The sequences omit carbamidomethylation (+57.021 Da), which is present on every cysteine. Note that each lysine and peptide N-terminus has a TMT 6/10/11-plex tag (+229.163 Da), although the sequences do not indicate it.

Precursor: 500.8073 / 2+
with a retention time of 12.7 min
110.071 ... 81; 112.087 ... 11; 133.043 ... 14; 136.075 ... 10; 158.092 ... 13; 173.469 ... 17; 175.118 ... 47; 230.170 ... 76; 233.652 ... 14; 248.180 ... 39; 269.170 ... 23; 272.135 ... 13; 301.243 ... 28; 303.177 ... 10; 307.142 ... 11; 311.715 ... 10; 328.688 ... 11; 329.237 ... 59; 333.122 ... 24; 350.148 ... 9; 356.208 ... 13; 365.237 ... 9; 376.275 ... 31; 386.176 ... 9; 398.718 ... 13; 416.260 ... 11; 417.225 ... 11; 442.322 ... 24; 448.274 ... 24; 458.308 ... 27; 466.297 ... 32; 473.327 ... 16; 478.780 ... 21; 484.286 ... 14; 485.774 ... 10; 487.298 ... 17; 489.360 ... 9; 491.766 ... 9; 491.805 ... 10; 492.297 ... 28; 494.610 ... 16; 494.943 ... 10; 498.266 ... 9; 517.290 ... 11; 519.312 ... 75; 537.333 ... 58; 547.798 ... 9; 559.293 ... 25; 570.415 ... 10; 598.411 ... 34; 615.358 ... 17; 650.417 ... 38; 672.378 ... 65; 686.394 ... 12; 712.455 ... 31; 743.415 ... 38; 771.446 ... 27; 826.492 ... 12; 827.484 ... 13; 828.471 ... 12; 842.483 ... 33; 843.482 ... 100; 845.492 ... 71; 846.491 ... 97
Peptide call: VIGVNNR
Confidence in the match: 0.98
Modifications: only the fixed ones | Chemical formula: C40[13C]4H78N13[15N]O12 | Monoisotopic mass: 999.6028 Da | Mass error: -2.8 ppm | Matched intensity: 29% | Bonds covered: 5 of 6 | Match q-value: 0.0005 | Protein match: Multifunctional tryptophan biosynthesis protein (CTHT_0070860, G0SFH6) | Protein positions: 436-442 | Species: Chaetomium thermophilum | Precursor neutral mass: 999.600 Da
Fragment ions: 112.087 immonium R-NH3, 158.092 y(1)-NH3, 175.118 y(1), 230.170 whole tag, 272.135 y(2)-NH3, 301.243 a(1), 329.237 b(1), 386.176 y(3)-NH3, 442.322 b(2), 491.805 parent-H2O^2, 492.297 parent-NH3^2, 559.293 y(5), 570.415 a(4), 598.411 b(4), 672.378 y(6), 712.455 b(5), 826.492 b(6)
Probable second peptide in the scan: FAAHTGAQAIAGR, 3+, precursor 500.61. Ions: 303.177 y(3), 416.260 y(4), 448.274 b(2), 487.298 y(5), 519.312 b(3), 615.358 y(6), 686.394 y(7), 743.415 y(8)

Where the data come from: Sampled organism(s): Thermochaetoides thermophila. Proteins were proteolysed with trypsin. Mass spectrometer Q Exactive Plus, fragmentation HCD.